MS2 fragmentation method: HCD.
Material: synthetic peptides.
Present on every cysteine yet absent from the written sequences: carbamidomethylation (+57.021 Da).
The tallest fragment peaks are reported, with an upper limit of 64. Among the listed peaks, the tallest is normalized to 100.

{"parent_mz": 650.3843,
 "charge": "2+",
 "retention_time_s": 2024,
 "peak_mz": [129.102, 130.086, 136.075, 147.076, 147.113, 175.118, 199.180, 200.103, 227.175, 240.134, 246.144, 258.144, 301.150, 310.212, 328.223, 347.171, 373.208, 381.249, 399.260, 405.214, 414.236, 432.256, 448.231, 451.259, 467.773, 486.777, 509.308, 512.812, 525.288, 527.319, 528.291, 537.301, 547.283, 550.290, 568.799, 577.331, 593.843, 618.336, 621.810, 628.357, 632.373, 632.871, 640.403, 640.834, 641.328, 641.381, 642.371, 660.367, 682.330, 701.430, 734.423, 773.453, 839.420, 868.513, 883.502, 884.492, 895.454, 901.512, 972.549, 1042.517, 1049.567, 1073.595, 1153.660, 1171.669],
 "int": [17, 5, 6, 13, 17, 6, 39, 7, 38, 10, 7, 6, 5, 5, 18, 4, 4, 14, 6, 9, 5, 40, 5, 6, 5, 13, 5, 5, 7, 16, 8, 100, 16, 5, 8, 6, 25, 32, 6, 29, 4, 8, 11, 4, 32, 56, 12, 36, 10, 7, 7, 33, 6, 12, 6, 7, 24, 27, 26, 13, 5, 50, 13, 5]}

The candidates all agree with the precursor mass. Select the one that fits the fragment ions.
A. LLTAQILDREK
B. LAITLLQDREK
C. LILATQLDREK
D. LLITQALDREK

A: LLTAQILDREK. Matched fragment ions of the b and y series: 21 for A, 11 for B, 13 for C and 13 for D.

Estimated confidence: 99%
Explained peaks: [(147.113, "y1"), (432.256, "y3"), (547.283, "y4"), (660.367, "y5"), (773.453, "y6"), (901.512, "y7"), (451.259, "y7 2+"), (972.549, "y8"), (486.777, "y8 2+"), (1073.595, "y9"), (537.301, "y9 2+"), (593.843, "y10 2+"), (227.175, "b2"), (328.223, "b3"), (399.260, "b4"), (527.319, "b5"), (640.403, "b6"), (868.513, "b8"), (512.812, "b9 2+"), (1153.660, "b10"), (577.331, "b10 2+"), (129.102, "y1-H2O"), (130.086, "y1-NH3"), (258.144, "y2-H2O"), (883.502, "y7-H2O"), (884.492, "y7-NH3"), (528.291, "y9-H2O 2+"), (310.212, "b3-H2O"), (381.249, "b4-H2O"), (509.308, "b5-H2O"), (199.180, "a2"), (641.381, "precursor-H2O 2+"), (200.103, "internal AQ"), (301.150, "internal TAQ"), (414.236, "internal LTAQ")]